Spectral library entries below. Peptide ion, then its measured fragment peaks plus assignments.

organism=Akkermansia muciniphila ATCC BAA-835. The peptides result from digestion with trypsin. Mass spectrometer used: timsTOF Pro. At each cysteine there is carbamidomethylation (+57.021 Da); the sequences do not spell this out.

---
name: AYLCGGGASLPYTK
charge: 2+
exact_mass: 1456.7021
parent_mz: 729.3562
mz: [1457.704, 1456.870, 1439.702, 1396.646, 1386.674, 1223.606, 1205.598, 1187.538, 1110.521, 1057.618, 1047.481, 950.492, 950.439, 932.427, 922.437, 893.467, 861.387, 837.354, 836.448, 819.342, 779.428, 750.320, 746.439, 731.818, 731.341, 727.367, 722.322, 716.337, 708.390, 698.322, 688.347, 681.289, 679.284, 622.266, 621.362, 621.333, 603.252, 585.246, 565.241, 546.758, 539.248, 522.201, 508.274, 508.221, 490.263, 480.225, 472.163, 465.180, 462.228, 443.225, 437.185, 417.215, 411.223, 403.140, 365.215, 362.171, 348.191, 332.104, 303.169, 274.123, 249.159, 248.162, 235.108, 207.113]
RelativeIntensity: [78, 70, 9, 3, 15, 92, 4, 3, 100, 4, 3, 61, 12, 6, 2, 17, 2, 11, 16, 7, 9, 11, 2, 2, 2, 3, 3, 4, 23, 2, 2, 2, 3, 4, 13, 2, 5, 3, 5, 3, 2, 2, 83, 13, 3, 9, 2, 4, 2, 3, 4, 5, 7, 2, 4, 2, 27, 2, 3, 7, 2, 4, 16, 8]
ann: ["p+", null, null, null, "y13+", "y12+", "y12-H2O+", null, "y11+", null, "b11+", "y10+", "b10+", "b10-H2O+", "a10+", "y9+", null, "b9+", "y8+", "b9-H2O+", "y7+", "b8+", null, null, null, null, "a8+", null, "y6+", null, null, null, "b7+", "b6+", "y5+", null, null, null, "b5+", "y11-H2O++", null, null, "y4+", "b4+", "y4-H2O+", "a4+", null, null, null, null, "internal YLC", null, "y3+", null, null, "internal PYT", "b3+", null, null, "internal LC", null, "y2+", "b2+", "a2+"]
Confidence: 0.99

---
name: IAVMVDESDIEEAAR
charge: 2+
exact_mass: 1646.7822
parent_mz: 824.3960
mz: [1647.780, 1629.785, 1534.712, 1463.657, 1429.719, 1364.596, 1234.559, 1233.560, 1203.558, 1137.490, 1136.464, 1134.489, 1116.475, 1019.461, 960.430, 893.416, 890.418, 847.341, 845.411, 845.383, 806.391, 803.384, 803.357, 758.373, 743.351, 733.853, 688.357, 676.981, 673.794, 645.287, 645.264, 629.331, 617.282, 575.278, 575.257, 562.221, 547.200, 546.258, 546.228, 528.250, 516.237, 514.302, 486.308, 475.187, 446.235, 429.212, 417.238, 415.235, 401.219, 387.241, 383.261, 373.229, 371.220, 355.142, 344.201, 330.187, 317.189, 316.167, 304.170, 302.151, 284.198, 245.080, 239.173, 231.119]
RelativeIntensity: [100, 14, 6, 53, 4, 28, 11, 9, 2, 3, 5, 49, 5, 22, 3, 3, 45, 2, 4, 2, 2, 22, 4, 8, 3, 2, 13, 2, 3, 5, 2, 12, 5, 24, 3, 4, 3, 4, 5, 2, 4, 26, 9, 2, 13, 2, 5, 37, 10, 5, 5, 5, 4, 2, 2, 3, 3, 7, 4, 8, 68, 2, 5, 10]
ann: ["p+", null, "y14+", "y13+", null, "y12+", "y11+ 13C", "y11+", null, null, null, "y10+", "y10-H2O+", "y9+", "b9+", null, "y8+", null, "b8+", null, null, "y7+", null, "b7+", null, null, "y6+", null, "y12-H2O++", null, null, "b6+", "y11++", "y5+", null, null, null, null, null, null, null, "b5+", "a5+", "internal MVDE", "y4+", "y4-NH3+", null, "b4+", "internal AVMV", "a4+", null, null, null, null, null, null, "y3+", null, null, "internal AVM", "b3+", null, null, null]
Confidence: 0.99

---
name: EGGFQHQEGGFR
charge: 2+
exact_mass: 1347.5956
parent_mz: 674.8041
mz: [1350.075, 1348.660, 1348.600, 1331.589, 1313.557, 1219.556, 1162.538, 958.444, 830.387, 693.329, 665.799, 655.277, 581.773, 565.275, 436.228]
RelativeIntensity: [2, 2, 100, 12, 2, 2, 2, 2, 5, 4, 10, 2, 1, 1, 2]
ann: [null, null, "p+", null, null, "y11+", "y10+", "y8+", "y7+", "y6+", "p-H2O++", null, "y10++", "y5+", "y4+"]
Confidence: 0.99

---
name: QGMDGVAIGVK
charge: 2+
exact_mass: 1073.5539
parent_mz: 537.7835
mz: [1074.558, 1073.609, 1056.601, 1056.547, 1038.523, 1009.528, 946.499, 910.442, 889.477, 882.443, 871.468, 829.387, 811.370, 768.422, 758.438, 754.346, 740.426, 659.278, 643.411, 642.254, 641.270, 624.239, 588.242, 586.390, 571.215, 570.232, 553.203, 543.220, 525.210, 519.766, 497.305, 487.322, 472.148, 444.153, 416.286, 415.126, 414.143, 398.240, 369.121, 357.160, 343.159, 341.219, 317.127, 313.223, 304.095, 303.202, 303.192, 300.100, 246.181]
RelativeIntensity: [16, 1, 2, 100, 4, 1, 10, 3, 10, 1, 1, 1, 7, 3, 36, 4, 5, 2, 36, 7, 6, 2, 1, 9, 8, 2, 3, 9, 10, 2, 1, 31, 13, 1, 11, 7, 5, 1, 3, 1, 2, 1, 2, 1, 2, 15, 3, 8, 2]
ann: ["p+", null, null, null, null, null, "y10+", "b10-H2O+", "y9+", null, "y9-H2O+", "b9+", "b9-H2O+", null, "y8+", "b8-H2O+", "y8-H2O+", "b7+", "y7+", "b7-NH3+", "b7-H2O+", null, "b6+", "y6+", "b6-NH3+", "b6-H2O+", null, null, null, null, null, "y5+", "b5-NH3+", null, "y4+", "b4-NH3+", "b4-H2O+", null, null, null, "internal DGVA", "internal GVAI", "b3+", null, "internal GMD", "y3+", null, "b3-NH3+", "y2+"]
Confidence: 0.99

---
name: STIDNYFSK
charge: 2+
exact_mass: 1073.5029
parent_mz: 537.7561
mz: [1074.543, 1074.469, 1057.377, 1055.432, 1053.459, 1010.437, 990.531, 987.471, 983.475, 969.457, 924.475, 904.486, 886.429, 886.424, 878.505, 855.455, 848.414, 845.419, 833.447, 831.432, 827.465, 827.448, 818.413, 814.362, 796.378, 773.345, 763.333, 757.324, 755.336, 732.362, 687.376, 659.365, 658.318, 633.298, 624.335, 590.296, 588.307, 575.260, 571.319, 546.279, 544.276, 540.207, 532.272, 529.265, 529.189, 528.754, 520.245, 514.251, 512.215, 486.233, 478.224, 462.736, 445.241, 443.717, 418.230, 407.198, 393.137, 391.197, 381.211, 380.189, 343.163, 291.187, 284.162, 234.145]
RelativeIntensity: [24, 6, 5, 5, 3, 5, 7, 8, 5, 2, 3, 3, 60, 7, 3, 8, 3, 3, 2, 4, 6, 3, 3, 3, 4, 100, 3, 3, 3, 3, 3, 12, 27, 3, 2, 3, 4, 5, 3, 5, 8, 5, 3, 25, 3, 9, 5, 7, 4, 3, 2, 3, 3, 3, 7, 3, 8, 7, 13, 4, 3, 2, 3, 6]
ann: [null, null, null, null, null, null, null, "y8+", null, "y8-H2O+", null, null, "y7+", null, null, null, null, null, null, null, null, null, null, null, null, "y6+", null, null, "y6-H2O+", null, null, null, "y5+", null, null, null, null, null, null, null, "y4+", "internal DNYF", null, null, null, "p-H2O++", null, null, "internal NYFS", null, null, null, null, "y7++", null, null, "internal DNY", null, "y3+", null, "internal IDN", null, "b3-H2O+", "y2+"]
Confidence: 0.99

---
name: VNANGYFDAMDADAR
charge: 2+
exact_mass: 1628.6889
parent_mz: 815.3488
mz: [1629.691, 1611.670, 1593.646, 1530.622, 1515.600, 1513.599, 1496.568, 1459.682, 1416.580, 1398.568, 1345.548, 1231.505, 1174.485, 1066.421, 1011.417, 993.397, 969.432, 952.425, 934.390, 881.372, 864.347, 864.310, 846.327, 818.336, 766.347, 749.323, 738.351, 732.297, 721.327, 678.284, 673.278, 650.254, 645.305, 633.226, 619.281, 602.255, 591.287, 585.228, 574.258, 557.235, 553.237, 547.244, 520.214, 503.185, 492.218, 458.163, 456.219, 439.192, 432.219, 410.204, 399.197, 385.146, 382.172, 378.177, 361.180, 361.152, 336.150, 336.144, 335.133, 300.133, 285.155, 246.158, 214.119]
RelativeIntensity: [100, 38, 6, 9, 2, 3, 2, 11, 18, 6, 7, 9, 4, 1, 31, 1, 1, 1, 2, 3, 25, 2, 2, 1, 5, 20, 2, 2, 2, 14, 3, 2, 2, 2, 11, 9, 6, 3, 5, 4, 1, 13, 3, 2, 1, 1, 6, 5, 5, 1, 5, 2, 3, 2, 4, 2, 2, 1, 2, 1, 5, 3, 4]
ann: ["p+", null, null, "y14+", null, "y14-NH3+", null, null, "y13+", "y13-H2O+", "y12+", "y11+", "y10+", "b10-NH3+", "y9+", "y9-H2O+", null, "b9+", "b9-H2O+", "b8+", "y8+", null, "y8-H2O+", null, "b7+", "y7+", "a7+", "y7-NH3+", null, "y6+", "y12++", null, null, null, "b6+", "b6-NH3+", "a6+", null, null, null, null, "y5+", null, null, null, null, "b5+", "b5-NH3+", "y4+", null, "b4+", null, "b4-NH3+", null, "y3+", null, null, null, "internal NGY", null, "b3+", "y2+", "b2+"]
Confidence: 0.99